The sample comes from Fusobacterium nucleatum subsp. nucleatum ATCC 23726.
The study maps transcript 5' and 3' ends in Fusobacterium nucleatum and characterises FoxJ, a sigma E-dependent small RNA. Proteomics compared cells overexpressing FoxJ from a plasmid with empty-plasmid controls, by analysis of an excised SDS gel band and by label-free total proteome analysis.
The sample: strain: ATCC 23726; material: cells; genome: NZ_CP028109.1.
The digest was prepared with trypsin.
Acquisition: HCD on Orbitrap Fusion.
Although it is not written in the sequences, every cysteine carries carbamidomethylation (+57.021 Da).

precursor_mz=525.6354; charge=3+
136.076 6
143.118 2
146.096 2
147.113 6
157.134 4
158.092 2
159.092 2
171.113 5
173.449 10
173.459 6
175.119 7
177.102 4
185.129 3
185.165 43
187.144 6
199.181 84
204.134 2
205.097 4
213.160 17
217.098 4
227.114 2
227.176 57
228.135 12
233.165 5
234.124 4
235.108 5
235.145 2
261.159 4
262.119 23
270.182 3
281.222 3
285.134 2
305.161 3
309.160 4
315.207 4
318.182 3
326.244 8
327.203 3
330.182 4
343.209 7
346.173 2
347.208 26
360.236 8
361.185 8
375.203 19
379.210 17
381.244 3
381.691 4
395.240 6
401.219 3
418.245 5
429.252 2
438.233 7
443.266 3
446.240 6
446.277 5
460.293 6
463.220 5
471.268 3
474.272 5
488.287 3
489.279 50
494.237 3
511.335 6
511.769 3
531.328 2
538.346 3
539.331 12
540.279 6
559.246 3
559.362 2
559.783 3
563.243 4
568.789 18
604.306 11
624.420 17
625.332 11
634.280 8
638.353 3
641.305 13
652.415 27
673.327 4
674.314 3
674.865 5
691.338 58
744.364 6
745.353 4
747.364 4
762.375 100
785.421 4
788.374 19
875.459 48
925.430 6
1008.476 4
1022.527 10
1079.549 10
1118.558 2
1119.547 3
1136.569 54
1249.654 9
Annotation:
147.113 → y1
204.134 → y2
360.236 → y3
489.279 → y4
604.306 → y5
691.338 → y6
346.173 → y6++
762.375 → y7
381.691 → y7++
875.459 → y8
438.233 → y8++
1022.527 → y9
511.769 → y9++
1079.549 → y10
540.279 → y10++
1136.569 → y11
568.789 → y11++
1249.654 → y12
625.332 → y12++
674.865 → y13++
227.176 → b2
326.244 → b3
343.209 → y3-NH3
471.268 → y4-H2O
673.327 → y6-H2O
674.314 → y6-NH3
744.364 → y7-H2O
745.353 → y7-NH3
1118.558 → y11-H2O
1119.547 → y11-NH3
559.783 → y11-H2O++
199.181 → a2
143.118 → LG-CO internal
157.134 → LA-CO internal
171.113 → LG internal
177.102 → GF-CO internal
185.129 → LA internal
185.165 → LV-CO internal
205.097 → GF internal
213.160 → LV internal
228.135 → LGG internal
233.165 → FL-CO internal
261.159 → FL internal
262.119 → GGF internal
270.182 → VLG internal
318.182 → GFL internal
327.203 → VLGG internal
375.203 → LGGF internal
Interpretation: LLVLGGFLASDERGK - very strong, 99%
Share of listed intensity explained: 70%
Backbone bonds with an ion: 13 of 14
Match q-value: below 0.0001
Protein's organism: Fusobacterium nucleatum
Residues the ladder does not order: none